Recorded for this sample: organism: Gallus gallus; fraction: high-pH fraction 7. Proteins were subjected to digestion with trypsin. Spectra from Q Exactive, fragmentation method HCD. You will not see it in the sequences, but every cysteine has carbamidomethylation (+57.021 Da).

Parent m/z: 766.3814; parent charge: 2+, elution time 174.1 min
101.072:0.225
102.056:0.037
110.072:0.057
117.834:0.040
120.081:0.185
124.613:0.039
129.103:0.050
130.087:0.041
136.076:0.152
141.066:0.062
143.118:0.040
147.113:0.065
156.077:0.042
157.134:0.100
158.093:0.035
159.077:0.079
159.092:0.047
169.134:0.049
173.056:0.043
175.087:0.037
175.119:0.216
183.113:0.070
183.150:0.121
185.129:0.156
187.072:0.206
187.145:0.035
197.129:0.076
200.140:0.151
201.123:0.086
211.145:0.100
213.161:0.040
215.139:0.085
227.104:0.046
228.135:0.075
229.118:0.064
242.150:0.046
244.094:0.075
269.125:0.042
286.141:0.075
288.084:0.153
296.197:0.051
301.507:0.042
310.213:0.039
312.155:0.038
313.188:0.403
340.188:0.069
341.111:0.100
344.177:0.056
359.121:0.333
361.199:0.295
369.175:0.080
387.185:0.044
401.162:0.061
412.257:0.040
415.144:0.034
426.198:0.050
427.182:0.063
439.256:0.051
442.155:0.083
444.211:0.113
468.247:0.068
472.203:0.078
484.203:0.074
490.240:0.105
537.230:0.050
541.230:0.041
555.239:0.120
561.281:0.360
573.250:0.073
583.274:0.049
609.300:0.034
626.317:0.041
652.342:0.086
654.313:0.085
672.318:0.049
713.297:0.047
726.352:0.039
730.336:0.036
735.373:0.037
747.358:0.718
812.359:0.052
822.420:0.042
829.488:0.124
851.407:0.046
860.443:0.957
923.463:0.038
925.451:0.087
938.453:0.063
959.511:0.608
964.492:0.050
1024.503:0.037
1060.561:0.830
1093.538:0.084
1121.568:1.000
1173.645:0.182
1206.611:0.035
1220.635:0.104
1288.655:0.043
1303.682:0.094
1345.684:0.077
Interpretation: ADGDLTVLWAEWR (prob. 99%)
Molecular formula: C70H102N18O21 | Intensity explained: 55% | Bond coverage: 11 of 12 | From protein: Dehydrogenase/reductase 7 (DHRS7, A0A8V0Z0D4) | Position in protein: 29-41 | Taxon: Gallus gallus | Measured neutral mass: 1530.748 Da
Labelled peaks: 860.443 = y6, 1060.561 = y8, 747.358 = y5, 959.511 = y7, 561.281 = y4, 359.121 = b4, 361.199 = y2, 175.119 = y1, 187.072 = b2, 1173.645 = y9, 288.084 = internal DGD, 555.239 = b6-H2O, 444.211 = a5, 490.240 = y3, 341.111 = b4-H2O, 201.123 = internal TV, 215.139 = internal LT, 654.313 = b7-H2O, 159.077 = a2, 472.203 = b5, 1345.684 = y11, 197.129 = internal LT-H2O, 244.094 = b3, 286.141 = internal GDL, 573.250 = b6, 183.113 = internal TV-H2O, 229.118 = internal DL, 672.318 = b7, 159.092 = immonium W, 387.185 = internal GDLT, 173.056 = internal DG, 213.161 = internal VL, 1024.503 = b10-H2O, 102.056 = immonium E, 730.336 = y5-NH3, 187.145 = internal LT-CO, 158.093 = y1-NH3